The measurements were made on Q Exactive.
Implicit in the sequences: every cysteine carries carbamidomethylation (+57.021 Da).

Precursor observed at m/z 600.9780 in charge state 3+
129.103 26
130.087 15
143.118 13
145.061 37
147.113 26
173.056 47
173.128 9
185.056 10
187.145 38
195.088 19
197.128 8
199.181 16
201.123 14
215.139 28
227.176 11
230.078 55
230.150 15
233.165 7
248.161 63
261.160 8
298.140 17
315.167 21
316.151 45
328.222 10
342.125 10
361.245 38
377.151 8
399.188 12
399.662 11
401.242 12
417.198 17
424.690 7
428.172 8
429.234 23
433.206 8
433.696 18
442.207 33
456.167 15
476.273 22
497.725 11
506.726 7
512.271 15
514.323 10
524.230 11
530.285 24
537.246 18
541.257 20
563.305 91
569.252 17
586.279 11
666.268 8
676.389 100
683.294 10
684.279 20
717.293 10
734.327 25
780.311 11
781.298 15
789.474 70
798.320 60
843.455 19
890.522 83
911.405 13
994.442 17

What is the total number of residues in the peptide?
The peptide has 17 residues.

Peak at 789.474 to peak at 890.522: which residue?
The step is 101.048; threonine (T) has residue mass 101.048 and matches it.

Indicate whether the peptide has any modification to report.
Yes, specifically deamidation on N1 and oxidation on M7.

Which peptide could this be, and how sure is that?
N(+0.98)GGLGHM(+15.99)NITLLSDITK
Chance of being right: 99%

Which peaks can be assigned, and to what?
y1-18 at 129.10 | y1-17 at 130.09 | a2 at 145.06 | y1 at 147.11 | b2 at 173.06 | int. LS-28 at 173.13 | int. IT-28 at 187.15 | int. GH at 195.09 | int. IT-18 at 197.13 | int. LL-28 at 199.18 | int. LS at 201.12 | int. IT at 215.14 | int. LL at 227.18 | b3 at 230.08 | y2-18 at 230.15 | y2 at 248.16 | int. LSD-18 at 298.14 | int. LSD at 316.15 | int. ITL at 328.22 | int. GHM(+15.99) at 342.13 | y3 at 361.25 | b8(2+) at 399.66 | int. SDIT at 417.20 | int. LLSD at 429.23 | int. GHM(+15.99)N at 456.17 | y4 at 476.27 | b10-18(2+) at 497.73 | b10(2+) at 506.73 | b6 at 537.25 | y5 at 563.31 | b7-18 at 666.27 | y6 at 676.39 | b7 at 684.28 | b8-64 at 734.33 | b8-18 at 780.31 | b8-17 at 781.30 | y7 at 789.47 | b8 at 798.32 | y16(2+) at 843.46 | y8 at 890.52 | b9 at 911.41 | b10-18 at 994.44